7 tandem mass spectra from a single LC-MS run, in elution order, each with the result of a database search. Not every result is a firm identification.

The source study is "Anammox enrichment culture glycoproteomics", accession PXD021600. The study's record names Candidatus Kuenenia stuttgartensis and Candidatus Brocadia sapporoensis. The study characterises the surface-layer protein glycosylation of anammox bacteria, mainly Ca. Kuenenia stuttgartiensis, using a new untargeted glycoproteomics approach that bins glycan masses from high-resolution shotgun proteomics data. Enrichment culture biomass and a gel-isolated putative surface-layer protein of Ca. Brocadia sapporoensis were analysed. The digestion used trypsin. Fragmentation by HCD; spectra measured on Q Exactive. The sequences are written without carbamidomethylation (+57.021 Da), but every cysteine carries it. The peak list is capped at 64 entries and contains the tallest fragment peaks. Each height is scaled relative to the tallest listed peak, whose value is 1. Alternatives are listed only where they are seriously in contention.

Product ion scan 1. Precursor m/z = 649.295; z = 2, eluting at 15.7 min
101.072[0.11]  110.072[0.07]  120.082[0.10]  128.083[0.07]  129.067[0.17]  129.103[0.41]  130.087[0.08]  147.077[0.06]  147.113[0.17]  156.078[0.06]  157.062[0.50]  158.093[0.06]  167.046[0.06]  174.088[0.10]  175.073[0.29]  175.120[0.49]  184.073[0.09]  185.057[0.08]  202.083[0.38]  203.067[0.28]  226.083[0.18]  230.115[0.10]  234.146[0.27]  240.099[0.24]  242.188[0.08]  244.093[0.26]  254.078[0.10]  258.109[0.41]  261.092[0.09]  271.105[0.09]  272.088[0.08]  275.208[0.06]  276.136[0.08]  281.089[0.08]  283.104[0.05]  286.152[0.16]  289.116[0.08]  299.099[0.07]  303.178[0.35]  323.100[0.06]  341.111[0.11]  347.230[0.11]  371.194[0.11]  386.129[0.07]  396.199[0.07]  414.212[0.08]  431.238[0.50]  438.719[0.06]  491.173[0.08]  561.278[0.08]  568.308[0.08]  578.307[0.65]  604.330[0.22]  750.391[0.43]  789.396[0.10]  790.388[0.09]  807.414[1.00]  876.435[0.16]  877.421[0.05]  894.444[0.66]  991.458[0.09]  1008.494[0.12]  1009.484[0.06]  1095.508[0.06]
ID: [+27.9949]-SSSNSGTAFQQR (confidence 70%); or S[+27.9949]SSNSGTAFQQR (confidence 10%); or SS[+27.9949]SNSGTAFQQR (confidence 10%)
Annotation under the best match:
- imm. Q, 101.072
- imm. F, 120.082
- y1-17, 158.093
- internal SN-28, 174.088
- a2, 175.073
- y1, 175.120
- internal SN-18, 184.073
- b2-18, 185.057
- internal SN, 202.083
- b2, 203.067
- internal GTA, 230.115
- internal SSN-18, 271.105
- b3-18, 272.088
- internal FQ, 276.136
- y2-17, 286.152
- internal SSN, 289.116
- y2, 303.178
- b4-18, 386.129
- y3-17, 414.212
- y3, 431.238
- y8-18^2, 438.719
- b5, 491.173
- y4-17, 561.278
- y4, 578.307
- y6, 750.391
- y7-18, 789.396
- y7-17, 790.388
- y7, 807.414
- y8-18, 876.435
- y8-17, 877.421
- y8, 894.444
- y9-17, 991.458
- y9, 1008.494

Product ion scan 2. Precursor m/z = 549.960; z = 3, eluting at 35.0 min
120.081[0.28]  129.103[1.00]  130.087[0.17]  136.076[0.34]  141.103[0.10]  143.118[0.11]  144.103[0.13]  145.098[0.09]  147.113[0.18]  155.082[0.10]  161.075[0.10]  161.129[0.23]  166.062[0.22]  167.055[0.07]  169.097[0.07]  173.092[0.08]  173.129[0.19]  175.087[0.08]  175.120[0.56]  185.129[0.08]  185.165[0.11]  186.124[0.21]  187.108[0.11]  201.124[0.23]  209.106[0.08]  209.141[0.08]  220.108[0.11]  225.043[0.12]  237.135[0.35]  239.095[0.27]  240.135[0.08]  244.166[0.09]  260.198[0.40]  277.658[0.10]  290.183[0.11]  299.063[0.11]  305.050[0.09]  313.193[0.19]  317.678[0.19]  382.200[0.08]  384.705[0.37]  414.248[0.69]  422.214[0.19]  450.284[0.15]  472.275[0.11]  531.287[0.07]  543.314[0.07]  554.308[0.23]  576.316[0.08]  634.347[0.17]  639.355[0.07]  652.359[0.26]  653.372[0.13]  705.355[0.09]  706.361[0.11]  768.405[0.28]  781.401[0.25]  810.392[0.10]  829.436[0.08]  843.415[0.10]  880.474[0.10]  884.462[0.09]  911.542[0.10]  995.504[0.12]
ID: RKPGDVDVEW[+15.9949]FKR (confidence 90%)
Annotation:
- imm. F, 120.081
- y1, 175.120
- b5^2, 277.658
- y5-18^2, 382.200
- b7^2, 384.705
- y3, 450.284
- b5, 554.308
- y4-18, 634.347
- y4, 652.359
- b6, 653.372
- b7, 768.405
- y5, 781.401
- y6, 880.474
- y7, 995.504

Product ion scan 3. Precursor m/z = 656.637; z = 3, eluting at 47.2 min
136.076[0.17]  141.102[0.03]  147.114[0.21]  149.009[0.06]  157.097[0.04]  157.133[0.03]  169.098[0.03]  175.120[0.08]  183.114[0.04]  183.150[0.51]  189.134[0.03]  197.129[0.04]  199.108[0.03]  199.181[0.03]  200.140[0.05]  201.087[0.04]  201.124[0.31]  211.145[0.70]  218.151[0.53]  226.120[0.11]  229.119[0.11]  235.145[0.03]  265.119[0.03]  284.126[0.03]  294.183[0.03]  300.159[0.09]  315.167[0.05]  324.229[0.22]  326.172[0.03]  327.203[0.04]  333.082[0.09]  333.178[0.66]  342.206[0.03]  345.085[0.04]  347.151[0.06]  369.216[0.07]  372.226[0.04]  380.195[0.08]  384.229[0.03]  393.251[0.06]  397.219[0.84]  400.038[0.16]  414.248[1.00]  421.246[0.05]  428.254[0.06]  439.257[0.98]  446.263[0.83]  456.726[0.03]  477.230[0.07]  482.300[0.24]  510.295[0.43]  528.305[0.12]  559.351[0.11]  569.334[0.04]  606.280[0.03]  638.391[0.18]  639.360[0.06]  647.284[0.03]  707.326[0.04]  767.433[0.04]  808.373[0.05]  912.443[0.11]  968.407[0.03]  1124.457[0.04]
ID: GSGNQTPIIMCTTEGSDAK as its M+1 isotope (confidence 85%)
Annotation:
- y1, 147.114
- y2-18, 200.140
- y2-17, 201.124
- y2, 218.151
- y3-18, 315.167
- y3, 333.178
- y5, 477.230
- y6, 606.280
- y7, 707.326
- y8, 808.373
- y9, 968.407

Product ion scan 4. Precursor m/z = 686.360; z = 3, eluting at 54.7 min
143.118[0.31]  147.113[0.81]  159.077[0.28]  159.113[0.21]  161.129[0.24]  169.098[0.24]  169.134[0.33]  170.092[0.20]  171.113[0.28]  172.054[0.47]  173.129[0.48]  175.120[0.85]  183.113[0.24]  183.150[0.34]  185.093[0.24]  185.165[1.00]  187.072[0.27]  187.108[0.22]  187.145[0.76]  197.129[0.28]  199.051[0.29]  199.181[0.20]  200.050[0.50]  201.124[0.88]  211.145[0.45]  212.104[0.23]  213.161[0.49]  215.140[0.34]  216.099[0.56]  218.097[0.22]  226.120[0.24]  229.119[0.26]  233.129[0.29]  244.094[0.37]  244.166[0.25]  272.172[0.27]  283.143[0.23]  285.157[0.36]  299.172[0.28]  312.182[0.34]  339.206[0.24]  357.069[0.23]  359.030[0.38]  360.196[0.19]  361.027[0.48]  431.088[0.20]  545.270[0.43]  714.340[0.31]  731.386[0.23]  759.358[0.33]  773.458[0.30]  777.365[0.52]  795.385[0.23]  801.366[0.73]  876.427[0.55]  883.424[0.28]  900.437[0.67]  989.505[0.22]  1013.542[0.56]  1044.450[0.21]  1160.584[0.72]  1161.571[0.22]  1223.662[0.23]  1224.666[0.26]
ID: TNTTQSVTPLIVSSSPHMR as its M+1 isotope (confidence 90%)
Annotation:
- y1, 175.120
- b2, 216.099
- y6, 714.340
- y7, 801.366
- y8, 900.437
- y11, 1223.662
- y11 isotope, 1224.666

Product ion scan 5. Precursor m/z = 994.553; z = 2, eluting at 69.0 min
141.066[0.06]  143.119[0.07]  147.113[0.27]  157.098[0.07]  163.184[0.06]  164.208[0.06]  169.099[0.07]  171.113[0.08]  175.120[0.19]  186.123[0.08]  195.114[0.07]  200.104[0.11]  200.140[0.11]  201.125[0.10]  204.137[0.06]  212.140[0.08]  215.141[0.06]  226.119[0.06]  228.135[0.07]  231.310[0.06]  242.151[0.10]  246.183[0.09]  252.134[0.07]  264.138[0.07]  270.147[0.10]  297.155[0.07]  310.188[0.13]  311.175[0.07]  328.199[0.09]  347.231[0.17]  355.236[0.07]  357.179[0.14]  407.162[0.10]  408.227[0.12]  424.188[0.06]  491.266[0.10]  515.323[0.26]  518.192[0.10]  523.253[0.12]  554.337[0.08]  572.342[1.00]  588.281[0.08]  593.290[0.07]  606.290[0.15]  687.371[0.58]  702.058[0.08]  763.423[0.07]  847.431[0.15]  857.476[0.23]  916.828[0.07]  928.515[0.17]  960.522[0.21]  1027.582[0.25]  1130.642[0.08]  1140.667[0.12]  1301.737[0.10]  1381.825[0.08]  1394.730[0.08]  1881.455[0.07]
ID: KAQYDAGLIVAGIN[+0.9840]GPATVK as its M+1 isotope (confidence 90%)
Annotation:
- internal GL-28, 143.119
- y1, 147.113
- internal PA, 169.099
- internal GL, 171.113
- internal AQ, 200.104
- b2, 200.140
- internal TV, 201.125
- internal GPA, 226.119
- internal VAG, 228.135
- internal AGL, 242.151
- y2, 246.183
- internal PAT-18, 252.134
- internal PAT, 270.147
- b3-18, 310.188
- b3-17, 311.175
- b3, 328.199
- y3, 347.231
- internal AGLI, 355.236
- internal DAGL, 357.179
- b4, 491.266
- y5, 515.323
- y6-18, 554.337
- y6, 572.342
- b5-18, 588.281
- b5, 606.290
- y7, 687.371
- b8, 847.431
- y9, 857.476
- y10, 928.515
- b9, 960.522
- y11, 1027.582
- y12, 1140.667
- y15, 1381.825

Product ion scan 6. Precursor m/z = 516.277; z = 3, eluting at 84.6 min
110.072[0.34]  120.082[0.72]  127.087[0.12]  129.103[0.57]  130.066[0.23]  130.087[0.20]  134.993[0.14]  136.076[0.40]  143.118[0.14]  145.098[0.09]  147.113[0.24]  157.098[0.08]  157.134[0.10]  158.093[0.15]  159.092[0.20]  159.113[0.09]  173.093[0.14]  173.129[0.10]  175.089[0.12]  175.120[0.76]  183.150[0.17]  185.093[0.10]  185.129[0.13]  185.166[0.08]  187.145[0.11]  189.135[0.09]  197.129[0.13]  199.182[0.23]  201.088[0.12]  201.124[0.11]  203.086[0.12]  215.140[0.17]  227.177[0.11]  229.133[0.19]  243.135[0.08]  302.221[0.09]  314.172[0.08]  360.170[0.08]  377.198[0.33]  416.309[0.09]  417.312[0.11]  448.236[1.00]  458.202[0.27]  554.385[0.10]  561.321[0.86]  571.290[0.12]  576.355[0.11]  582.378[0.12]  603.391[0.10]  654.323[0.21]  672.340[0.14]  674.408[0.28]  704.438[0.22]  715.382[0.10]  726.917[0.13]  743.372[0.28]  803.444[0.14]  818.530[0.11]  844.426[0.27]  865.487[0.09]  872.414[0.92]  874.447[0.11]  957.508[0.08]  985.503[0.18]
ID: GRDEITAEILAMAR as its M+1 isotope (confidence 99%)
Annotation:
- internal TA-28, 145.098
- internal LA-28, 157.134
- y1-17, 158.093
- internal TA, 173.093
- internal AM-28, 175.089
- y1, 175.120
- internal LA, 185.129
- internal IT-28, 187.145
- internal IT-18, 197.129
- internal IL-28, 199.182
- internal AE, 201.088
- internal AM, 203.086
- internal IT, 215.140
- internal IL, 227.177
- y2-17, 229.133
- internal EI, 243.135
- internal AEI, 314.172
- y3-17, 360.170
- y3, 377.198
- y4, 448.236
- b4, 458.202
- y5, 561.321
- b5, 571.290
- b6-18, 654.323
- b6, 672.340
- y6, 674.408
- b7, 743.372
- y7, 803.444
- a8, 844.426
- b8, 872.414
- a9, 957.508
- b9, 985.503

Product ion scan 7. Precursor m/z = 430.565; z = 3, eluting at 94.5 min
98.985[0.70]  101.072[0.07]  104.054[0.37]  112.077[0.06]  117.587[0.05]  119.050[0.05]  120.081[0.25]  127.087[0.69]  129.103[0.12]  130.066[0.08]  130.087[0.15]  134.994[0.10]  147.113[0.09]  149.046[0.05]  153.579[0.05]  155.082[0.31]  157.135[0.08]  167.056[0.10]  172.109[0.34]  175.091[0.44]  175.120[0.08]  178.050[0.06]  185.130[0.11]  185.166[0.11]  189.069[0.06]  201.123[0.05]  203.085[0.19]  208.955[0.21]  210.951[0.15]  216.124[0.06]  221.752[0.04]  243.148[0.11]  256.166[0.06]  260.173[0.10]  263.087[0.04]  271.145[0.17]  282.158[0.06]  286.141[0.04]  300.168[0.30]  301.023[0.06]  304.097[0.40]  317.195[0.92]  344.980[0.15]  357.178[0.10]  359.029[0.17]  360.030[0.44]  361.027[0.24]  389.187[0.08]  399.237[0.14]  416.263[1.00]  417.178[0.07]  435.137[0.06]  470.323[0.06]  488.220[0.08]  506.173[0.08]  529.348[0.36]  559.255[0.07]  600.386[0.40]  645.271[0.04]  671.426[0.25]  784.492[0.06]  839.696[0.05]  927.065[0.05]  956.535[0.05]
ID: AMMGDIAALVGAR[+14.0157] (confidence 85%)
Annotation:
- imm. M, 104.054
- internal IA-28, 157.135
- y1-17, 172.109
- a2, 175.091
- internal IA, 185.130
- internal MG, 189.069
- b2, 203.085
- y2-17, 243.148
- internal IAA, 256.166
- y2, 260.173
- internal MM, 263.087
- internal GDI, 286.141
- y3-17, 300.168
- internal MGD, 304.097
- y3, 317.195
- internal GDIA, 357.178
- y4-17, 399.237
- y4, 416.263
- internal MMGD, 435.137
- b5, 506.173
- y5, 529.348
- y6, 600.386
- y7, 671.426